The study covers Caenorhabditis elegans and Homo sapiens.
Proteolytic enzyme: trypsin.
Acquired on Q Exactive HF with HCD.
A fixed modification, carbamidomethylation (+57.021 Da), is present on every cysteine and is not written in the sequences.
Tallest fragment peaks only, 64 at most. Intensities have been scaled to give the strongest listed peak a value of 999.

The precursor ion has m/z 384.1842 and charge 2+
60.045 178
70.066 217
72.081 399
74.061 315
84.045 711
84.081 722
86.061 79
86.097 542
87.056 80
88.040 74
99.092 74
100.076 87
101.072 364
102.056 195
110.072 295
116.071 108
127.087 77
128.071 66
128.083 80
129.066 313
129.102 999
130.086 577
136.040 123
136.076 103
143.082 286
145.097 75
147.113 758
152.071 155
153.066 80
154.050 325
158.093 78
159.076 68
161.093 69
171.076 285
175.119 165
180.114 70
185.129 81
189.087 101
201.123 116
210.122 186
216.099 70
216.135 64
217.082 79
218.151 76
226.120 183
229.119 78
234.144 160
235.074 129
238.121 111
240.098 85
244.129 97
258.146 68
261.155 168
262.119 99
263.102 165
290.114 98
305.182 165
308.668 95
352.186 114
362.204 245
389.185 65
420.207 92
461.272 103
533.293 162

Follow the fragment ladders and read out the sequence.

The 2+ precursor at m/z 384.1842 corresponds to a neutral mass of 766.354 Da.

y series, reading in from the C-terminus, initial value water plus a proton (19.018):
y1 147.113: +128.095 = K
y2 234.144: +87.031 = S
y3 305.182: +71.038 = A
y4 420.207: +115.025 = D
y5 533.293: +113.086 = L/I
Delta mass, final y ion to intact peptide (MH+): 234.07 = a gap (could be M(+15.99) + S, in either order)

That gives [gap 234.07]LDASK; these steps do not settle the rest. L is written for L/I.

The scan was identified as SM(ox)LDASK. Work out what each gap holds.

234.07: SM(ox), 234.067 by calculation
Peptide mass: 766.353 Da (calculated).

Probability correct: 99%
Explained peaks: 60.045: a1 | 84.081: K-NH3 immonium | 86.097: L/I immonium | 88.040: D immonium | 129.102: y1-H2O | 130.086: y1-NH3 | 147.113: y1 | 171.076: b2-CH4SO | 216.135: y2-H2O | 234.144: y2 | 235.074: b2 | 258.146: y5-H2O²⁺ | 305.182: y3 | 352.186: precursor-CH4SO²⁺ | 420.207: y4 | 533.293: y5